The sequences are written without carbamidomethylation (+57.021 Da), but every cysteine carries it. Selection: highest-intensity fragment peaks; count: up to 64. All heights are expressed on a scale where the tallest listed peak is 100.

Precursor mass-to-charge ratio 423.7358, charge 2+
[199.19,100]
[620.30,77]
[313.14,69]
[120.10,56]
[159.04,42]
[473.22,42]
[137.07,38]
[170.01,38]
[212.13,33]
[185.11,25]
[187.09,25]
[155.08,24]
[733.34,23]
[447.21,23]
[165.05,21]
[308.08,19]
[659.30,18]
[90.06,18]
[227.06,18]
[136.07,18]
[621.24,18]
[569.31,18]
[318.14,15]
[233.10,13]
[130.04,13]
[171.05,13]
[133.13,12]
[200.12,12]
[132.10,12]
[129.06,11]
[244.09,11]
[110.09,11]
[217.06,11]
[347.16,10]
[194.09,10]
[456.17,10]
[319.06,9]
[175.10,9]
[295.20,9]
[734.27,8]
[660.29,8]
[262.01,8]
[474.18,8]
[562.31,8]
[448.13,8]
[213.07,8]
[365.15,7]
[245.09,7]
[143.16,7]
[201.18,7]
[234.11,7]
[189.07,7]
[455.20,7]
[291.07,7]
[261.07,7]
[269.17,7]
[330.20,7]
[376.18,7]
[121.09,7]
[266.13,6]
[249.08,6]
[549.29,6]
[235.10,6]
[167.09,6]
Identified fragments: a2 = 199.19 | y5 = 620.30 | y3 = 313.14 | immonium F = 120.10 | y4 = 473.22 | y1-H2O = 137.07 | y2 = 212.13 | y1 = 155.08 | y6 = 733.34 | b2 = 227.06 | y5 13C = 621.24 | y2-H2O = 194.09 | y4-NH3 = 456.17 | y3-H2O = 295.20 | y6 13C = 734.27 | y4 13C = 474.18 | y4-H2O = 455.20
Rank 1: LLFCTGK(+8.01)
Chance of being right: 0.75
Other contenders: LIFCTGK(+8.01) (0.25)
Leucine and isoleucine cannot be told apart here.

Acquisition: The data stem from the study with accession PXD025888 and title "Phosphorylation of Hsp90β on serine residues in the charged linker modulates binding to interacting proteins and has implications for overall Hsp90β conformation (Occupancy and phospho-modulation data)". The analysed material came from Homo sapiens. The instrument used was Orbitrap Fusion. The fragment scans are low resolution (about ±0.5 m/z).